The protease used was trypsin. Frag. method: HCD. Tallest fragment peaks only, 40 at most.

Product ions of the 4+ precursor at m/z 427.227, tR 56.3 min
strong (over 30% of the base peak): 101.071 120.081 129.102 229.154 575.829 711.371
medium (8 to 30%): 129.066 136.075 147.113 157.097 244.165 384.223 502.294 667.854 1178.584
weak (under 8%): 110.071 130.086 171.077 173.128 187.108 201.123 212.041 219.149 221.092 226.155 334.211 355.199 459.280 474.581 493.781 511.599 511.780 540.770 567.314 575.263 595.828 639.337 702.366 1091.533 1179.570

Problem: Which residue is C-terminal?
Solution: Lysine, K.

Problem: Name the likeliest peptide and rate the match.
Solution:
1. GVGASGSFRLAKSDEPK (confidence 99%)

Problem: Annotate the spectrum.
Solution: 101.071 = GA-CO internal, 120.081 = imm. F, 129.066 = GA internal, 129.102 = a2, 130.086 = y1-NH3, 147.113 = y1, 157.097 = b2, 187.108 = y3^2, 226.155 = y2-H2O, 244.165 = y2, 355.199 = y3-H2O, 474.581 = y13^3, 575.263 = y5, 595.828 = y10^2, 667.854 = y12^2, 702.366 = y13-H2O^2, 711.371 = y13^2

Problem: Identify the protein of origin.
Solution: Histone H1.0 (H1-0, P07305), residues 86 to 102.

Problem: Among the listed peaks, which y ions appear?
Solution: y1, y2, y3, y5, y10, y12 and y13.